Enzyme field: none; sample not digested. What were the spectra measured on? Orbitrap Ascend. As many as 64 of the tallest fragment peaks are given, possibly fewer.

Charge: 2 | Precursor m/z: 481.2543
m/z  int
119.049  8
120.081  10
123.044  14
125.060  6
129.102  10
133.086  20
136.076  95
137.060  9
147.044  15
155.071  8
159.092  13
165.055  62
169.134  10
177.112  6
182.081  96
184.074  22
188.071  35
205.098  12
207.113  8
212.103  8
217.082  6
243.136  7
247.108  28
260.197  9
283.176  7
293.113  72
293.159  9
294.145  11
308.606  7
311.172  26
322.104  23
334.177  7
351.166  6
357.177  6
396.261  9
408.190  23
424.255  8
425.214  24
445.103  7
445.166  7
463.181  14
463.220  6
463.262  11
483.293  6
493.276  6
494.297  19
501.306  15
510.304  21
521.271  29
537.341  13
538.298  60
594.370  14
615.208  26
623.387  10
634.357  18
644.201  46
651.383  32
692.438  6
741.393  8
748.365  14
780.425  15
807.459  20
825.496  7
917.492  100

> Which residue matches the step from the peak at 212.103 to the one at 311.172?
It works out to 99.069, which fits valine (V) (residue mass 99.068).

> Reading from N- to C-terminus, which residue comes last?
Tyrosine, symbol Y.

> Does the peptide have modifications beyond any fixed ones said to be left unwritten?
No, nothing to report.

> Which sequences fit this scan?
NPVGGLLEY [0.99]

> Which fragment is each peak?
136.076 imm(Y); 182.081 y1; 212.103 b2; 243.136 internal-LE; 283.176 a3; 293.113 y2-H2O; 293.159 b3-H2O; 294.145 b3-NH3; 311.172 b3; 351.166 b4-NH3; 408.190 b5-NH3; 424.255 internal-PVGGL; 425.214 b5; 510.304 a6; 521.271 b6-NH3; 537.341 internal-PVGGLL; 538.298 b6; 623.387 a7; 634.357 b7-NH3; 651.383 b7; 780.425 b8

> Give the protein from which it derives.
Double-stranded RNA-specific adenosine deaminase (ADAR, P55265), residues 726 to 734.

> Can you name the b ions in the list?
b2, b3, b5, b6, b7 and b8.

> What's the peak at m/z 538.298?
The signal at m/z 538.298 corresponds to b6, namely the first 6 residues (NPVGGL), charge 1+.